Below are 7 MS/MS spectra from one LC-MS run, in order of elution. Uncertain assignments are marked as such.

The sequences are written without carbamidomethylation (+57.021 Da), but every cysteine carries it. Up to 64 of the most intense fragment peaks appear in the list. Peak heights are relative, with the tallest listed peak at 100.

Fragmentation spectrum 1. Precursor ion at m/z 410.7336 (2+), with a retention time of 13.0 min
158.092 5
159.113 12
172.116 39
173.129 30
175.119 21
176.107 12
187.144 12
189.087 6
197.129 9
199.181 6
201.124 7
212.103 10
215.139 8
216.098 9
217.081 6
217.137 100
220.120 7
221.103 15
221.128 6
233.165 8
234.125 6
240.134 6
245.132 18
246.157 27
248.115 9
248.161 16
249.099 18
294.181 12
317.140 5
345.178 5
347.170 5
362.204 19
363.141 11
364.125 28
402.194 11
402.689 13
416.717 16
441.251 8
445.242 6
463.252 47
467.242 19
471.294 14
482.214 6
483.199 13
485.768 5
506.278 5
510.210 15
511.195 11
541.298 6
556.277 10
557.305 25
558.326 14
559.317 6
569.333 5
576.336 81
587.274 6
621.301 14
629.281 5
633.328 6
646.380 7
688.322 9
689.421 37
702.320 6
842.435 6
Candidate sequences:
1. MLITNTK - fairly confident, 90%
Peak identities:
158.092 5 none
159.113 12 none
172.116 39 none
173.129 30 none
175.119 21 none
176.107 12 none
187.144 12 none
189.087 6 none
197.129 9 none
199.181 6 none
201.124 7 none
212.103 10 none
215.139 8 none
216.098 9 none
217.081 6 none
217.137 100 a(2)
220.120 7 none
221.103 15 none
221.128 6 none
233.165 8 none
234.125 6 none
240.134 6 none
245.132 18 b(2)
246.157 27 none
248.115 9 none
248.161 16 y(2)
249.099 18 none
294.181 12 none
317.140 5 none
345.178 5 y(3)-17
347.170 5 none
362.204 19 y(3)
363.141 11 none
364.125 28 none
402.194 11 none
402.689 13 none
416.717 16 none
441.251 8 b(4)-18
445.242 6 y(4)-18
463.252 47 y(4)
467.242 19 none
471.294 14 none
482.214 6 none
483.199 13 none
485.768 5 none
506.278 5 none
510.210 15 none
511.195 11 none
541.298 6 none
556.277 10 b(5)-17
557.305 25 none
558.326 14 y(5)-18
559.317 6 none
569.333 5 none
576.336 81 y(5)
587.274 6 none
621.301 14 none
629.281 5 none
633.328 6 none
646.380 7 none
688.322 9 none
689.421 37 y(6)
702.320 6 none
842.435 6 none

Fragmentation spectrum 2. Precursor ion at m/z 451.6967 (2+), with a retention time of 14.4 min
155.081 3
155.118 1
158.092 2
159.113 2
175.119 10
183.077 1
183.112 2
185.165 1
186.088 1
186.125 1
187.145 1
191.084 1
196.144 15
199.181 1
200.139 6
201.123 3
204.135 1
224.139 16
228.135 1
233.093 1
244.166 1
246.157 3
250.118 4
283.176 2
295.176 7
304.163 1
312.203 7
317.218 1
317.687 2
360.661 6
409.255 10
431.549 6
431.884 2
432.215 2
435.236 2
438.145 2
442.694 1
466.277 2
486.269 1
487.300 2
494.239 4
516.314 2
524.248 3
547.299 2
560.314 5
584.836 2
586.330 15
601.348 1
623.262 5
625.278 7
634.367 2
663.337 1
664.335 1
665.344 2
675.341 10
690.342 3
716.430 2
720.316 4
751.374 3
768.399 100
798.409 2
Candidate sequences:
1. NYMTMSR - fairly confident, 90%
Peak identities:
155.081 3 none
155.118 1 none
158.092 2 y(1)-17
159.113 2 none
175.119 10 y(1)
183.077 1 none
183.112 2 none
185.165 1 none
186.088 1 none
186.125 1 none
187.145 1 none
191.084 1 none
196.144 15 none
199.181 1 none
200.139 6 none
201.123 3 none
204.135 1 none
224.139 16 none
228.135 1 none
233.093 1 none
244.166 1 none
246.157 3 none
250.118 4 a(2)
283.176 2 none
295.176 7 none
304.163 1 none
312.203 7 none
317.218 1 none
317.687 2 none
360.661 6 none
409.255 10 none
431.549 6 none
431.884 2 none
432.215 2 none
435.236 2 none
438.145 2 none
442.694 1 parent-18^2+
466.277 2 none
486.269 1 none
487.300 2 none
494.239 4 y(4)
516.314 2 none
524.248 3 none
547.299 2 none
560.314 5 none
584.836 2 none
586.330 15 none
601.348 1 none
623.262 5 none
625.278 7 y(5)
634.367 2 none
663.337 1 none
664.335 1 none
665.344 2 none
675.341 10 none
690.342 3 none
716.430 2 none
720.316 4 none
751.374 3 none
768.399 100 none
798.409 2 none

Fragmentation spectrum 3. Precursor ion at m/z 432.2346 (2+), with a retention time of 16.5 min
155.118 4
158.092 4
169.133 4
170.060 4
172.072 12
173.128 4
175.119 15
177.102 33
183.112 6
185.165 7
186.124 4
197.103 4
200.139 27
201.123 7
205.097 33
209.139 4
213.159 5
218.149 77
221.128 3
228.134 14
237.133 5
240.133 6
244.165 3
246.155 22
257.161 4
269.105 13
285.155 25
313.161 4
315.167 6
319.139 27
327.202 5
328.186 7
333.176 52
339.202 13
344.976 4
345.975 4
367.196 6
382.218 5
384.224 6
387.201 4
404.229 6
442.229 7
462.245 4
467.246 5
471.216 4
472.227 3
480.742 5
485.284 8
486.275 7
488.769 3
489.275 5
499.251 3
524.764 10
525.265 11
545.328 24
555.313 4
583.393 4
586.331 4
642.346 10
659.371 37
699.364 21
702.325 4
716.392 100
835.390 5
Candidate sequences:
1. FGNLVDAK - fairly confident, 85%
2. another sequence or form - doubtful, 15%
Peak identities:
155.118 4 none
158.092 4 none
169.133 4 none
170.060 4 none
172.072 12 internal GN
173.128 4 none
175.119 15 none
177.102 33 a(2)
183.112 6 none
185.165 7 internal LV-28
186.124 4 none
197.103 4 none
200.139 27 y(2)-18
201.123 7 y(2)-17
205.097 33 b(2)
209.139 4 none
213.159 5 internal LV
218.149 77 y(2)
221.128 3 none
228.134 14 internal NL
237.133 5 none
240.133 6 none
244.165 3 none
246.155 22 none
257.161 4 none
269.105 13 none
285.155 25 internal GNL
313.161 4 none
315.167 6 y(3)-18
319.139 27 b(3)
327.202 5 internal NLV
328.186 7 internal LVD
333.176 52 y(3)
339.202 13 none
344.976 4 none
345.975 4 none
367.196 6 none
382.218 5 none
384.224 6 internal GNLV
387.201 4 none
404.229 6 none
442.229 7 internal NLVD
462.245 4 none
467.246 5 none
471.216 4 none
472.227 3 none
480.742 5 none
485.284 8 none
486.275 7 none
488.769 3 none
489.275 5 none
499.251 3 none
524.764 10 none
525.265 11 none
545.328 24 y(5)
555.313 4 none
583.393 4 none
586.331 4 none
642.346 10 y(6)-17
659.371 37 y(6)
699.364 21 y(7)-17
702.325 4 none
716.392 100 y(7)
835.390 5 none

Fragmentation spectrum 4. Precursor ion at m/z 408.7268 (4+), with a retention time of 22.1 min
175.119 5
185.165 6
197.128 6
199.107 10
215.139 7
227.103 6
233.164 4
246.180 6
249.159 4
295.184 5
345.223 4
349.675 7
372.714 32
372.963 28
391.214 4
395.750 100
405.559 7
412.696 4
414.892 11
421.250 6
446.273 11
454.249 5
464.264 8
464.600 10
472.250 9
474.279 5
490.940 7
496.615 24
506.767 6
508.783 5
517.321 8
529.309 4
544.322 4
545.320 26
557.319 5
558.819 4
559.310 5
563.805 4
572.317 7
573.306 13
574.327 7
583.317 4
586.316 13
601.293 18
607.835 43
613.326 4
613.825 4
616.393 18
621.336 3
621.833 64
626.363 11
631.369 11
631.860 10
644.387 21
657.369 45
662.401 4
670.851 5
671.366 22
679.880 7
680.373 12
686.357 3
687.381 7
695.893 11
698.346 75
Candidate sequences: none found

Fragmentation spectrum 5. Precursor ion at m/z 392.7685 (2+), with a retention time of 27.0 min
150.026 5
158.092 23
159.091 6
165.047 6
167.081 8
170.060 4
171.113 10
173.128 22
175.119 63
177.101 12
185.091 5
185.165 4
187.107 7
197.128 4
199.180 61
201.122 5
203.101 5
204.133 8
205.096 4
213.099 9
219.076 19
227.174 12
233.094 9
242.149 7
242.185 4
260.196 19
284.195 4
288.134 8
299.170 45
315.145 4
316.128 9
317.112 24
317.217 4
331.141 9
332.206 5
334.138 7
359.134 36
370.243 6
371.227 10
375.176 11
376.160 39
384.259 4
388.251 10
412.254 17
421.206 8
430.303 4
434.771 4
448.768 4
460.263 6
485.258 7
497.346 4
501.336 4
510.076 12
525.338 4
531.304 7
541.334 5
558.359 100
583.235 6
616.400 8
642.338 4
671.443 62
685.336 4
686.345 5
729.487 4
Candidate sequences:
1. LIGLQIK - tentative, 40%
2. ILGLQLK - tentative, 40%
3. another sequence or form - doubtful, 20%
Peak identities under the best match:
150.026 5 none
158.092 23 none
159.091 6 none
165.047 6 none
167.081 8 none
170.060 4 none
171.113 10 none
173.128 22 none
175.119 63 none
177.101 12 none
185.091 5 none
185.165 4 none
187.107 7 none
197.128 4 none
199.180 61 a(2)
201.122 5 none
203.101 5 none
204.133 8 none
205.096 4 none
213.099 9 none
219.076 19 none
227.174 12 b(2)
233.094 9 none
242.149 7 none
242.185 4 y(2)-18
260.196 19 y(2)
284.195 4 b(3)
288.134 8 none
299.170 45 internal GLQ
315.145 4 none
316.128 9 none
317.112 24 none
317.217 4 none
331.141 9 none
332.206 5 none
334.138 7 none
359.134 36 none
370.243 6 y(3)-18
371.227 10 y(3)-17
375.176 11 none
376.160 39 none
384.259 4 none
388.251 10 y(3)
412.254 17 internal IGLQ
421.206 8 none
430.303 4 none
434.771 4 none
448.768 4 none
460.263 6 none
485.258 7 none
497.346 4 a(5)
501.336 4 y(4)
510.076 12 none
525.338 4 b(5)
531.304 7 none
541.334 5 y(5)-17
558.359 100 y(5)
583.235 6 none
616.400 8 none
642.338 4 none
671.443 62 y(6)
685.336 4 none
686.345 5 none
729.487 4 none

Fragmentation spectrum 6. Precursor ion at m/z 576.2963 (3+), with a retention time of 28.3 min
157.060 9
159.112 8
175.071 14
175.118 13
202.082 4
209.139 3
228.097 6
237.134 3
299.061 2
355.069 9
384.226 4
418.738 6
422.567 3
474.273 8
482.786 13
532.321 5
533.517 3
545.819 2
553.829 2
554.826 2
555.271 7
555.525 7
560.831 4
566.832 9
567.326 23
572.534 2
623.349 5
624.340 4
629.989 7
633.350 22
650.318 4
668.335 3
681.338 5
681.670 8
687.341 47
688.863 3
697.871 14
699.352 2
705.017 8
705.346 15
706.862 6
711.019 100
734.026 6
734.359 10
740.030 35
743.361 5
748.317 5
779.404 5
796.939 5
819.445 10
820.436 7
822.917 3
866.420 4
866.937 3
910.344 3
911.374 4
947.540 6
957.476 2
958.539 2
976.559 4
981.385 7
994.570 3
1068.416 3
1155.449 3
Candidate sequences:
1. SGGLLDVQHDMDALKK - tentative, 60%
2. another sequence or form - tentative, 40%
Peak identities:
157.060 9 none
159.112 8 none
175.071 14 none
175.118 13 none
202.082 4 b(3)
209.139 3 none
228.097 6 none
237.134 3 none
299.061 2 none
355.069 9 none
384.226 4 none
418.738 6 none
422.567 3 none
474.273 8 none
482.786 13 none
532.321 5 none
533.517 3 none
545.819 2 none
553.829 2 none
554.826 2 none
555.271 7 none
555.525 7 none
560.831 4 none
566.832 9 none
567.326 23 none
572.534 2 none
623.349 5 none
624.340 4 b(7)-18
629.989 7 none
633.350 22 none
650.318 4 y(11)^2+
668.335 3 none
681.338 5 none
681.670 8 none
687.341 47 none
688.863 3 none
697.871 14 y(12)-18^2+
699.352 2 none
705.017 8 none
705.346 15 none
706.862 6 y(12)^2+
711.019 100 none
734.026 6 none
734.359 10 none
740.030 35 none
743.361 5 none
748.317 5 none
779.404 5 none
796.939 5 none
819.445 10 none
820.436 7 y(7)
822.917 3 none
866.420 4 none
866.937 3 none
910.344 3 none
911.374 4 none
947.540 6 none
957.476 2 y(8)
958.539 2 none
976.559 4 none
981.385 7 none
994.570 3 none
1068.416 3 none
1155.449 3 none

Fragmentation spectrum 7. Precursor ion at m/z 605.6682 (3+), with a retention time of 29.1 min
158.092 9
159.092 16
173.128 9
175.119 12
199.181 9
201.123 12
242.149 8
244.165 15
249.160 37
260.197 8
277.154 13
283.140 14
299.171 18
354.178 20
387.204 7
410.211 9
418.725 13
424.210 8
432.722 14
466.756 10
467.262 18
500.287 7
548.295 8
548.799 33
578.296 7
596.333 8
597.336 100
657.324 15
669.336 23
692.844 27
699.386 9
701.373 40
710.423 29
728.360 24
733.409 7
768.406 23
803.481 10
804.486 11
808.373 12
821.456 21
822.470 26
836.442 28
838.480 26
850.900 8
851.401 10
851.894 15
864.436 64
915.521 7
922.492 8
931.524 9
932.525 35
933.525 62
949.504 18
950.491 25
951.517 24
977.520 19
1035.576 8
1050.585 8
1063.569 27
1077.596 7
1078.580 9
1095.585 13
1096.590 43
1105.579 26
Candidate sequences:
1. YRLGPNYLQLPANAPK - fairly confident, 90%
Peak identities:
158.092 9 none
159.092 16 none
173.128 9 none
175.119 12 none
199.181 9 none
201.123 12 none
242.149 8 none
244.165 15 y(2)
249.160 37 none
260.197 8 none
277.154 13 none
283.140 14 internal PAN
299.171 18 y(6)^2+
354.178 20 internal PANA
387.204 7 none
410.211 9 none
418.725 13 none
424.210 8 b(7)-17^2+
432.722 14 b(7)^2+
466.756 10 none
467.262 18 none
500.287 7 y(5)
548.295 8 none
548.799 33 none
578.296 7 none
596.333 8 none
597.336 100 y(6)
657.324 15 none
669.336 23 none
692.844 27 none
699.386 9 none
701.373 40 b(6)
710.423 29 y(7)
728.360 24 none
733.409 7 none
768.406 23 none
803.481 10 none
804.486 11 none
808.373 12 none
821.456 21 y(8)-17
822.470 26 none
836.442 28 a(7)
838.480 26 y(8)
850.900 8 none
851.401 10 none
851.894 15 none
864.436 64 b(7)
915.521 7 none
922.492 8 none
931.524 9 none
932.525 35 none
933.525 62 none
949.504 18 none
950.491 25 none
951.517 24 none
977.520 19 b(8)
1035.576 8 none
1050.585 8 none
1063.569 27 none
1077.596 7 none
1078.580 9 none
1095.585 13 none
1096.590 43 none
1105.579 26 b(9)

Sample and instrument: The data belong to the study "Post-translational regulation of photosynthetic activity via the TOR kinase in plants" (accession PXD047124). Taxonomy: Nicotiana benthamiana. The sample: material: leaf; treatment: vehicle (DMSO). Enzyme used for proteolysis: trypsin. The peptide ions were fragmented by HCD; the mass spectrometer was Q Exactive.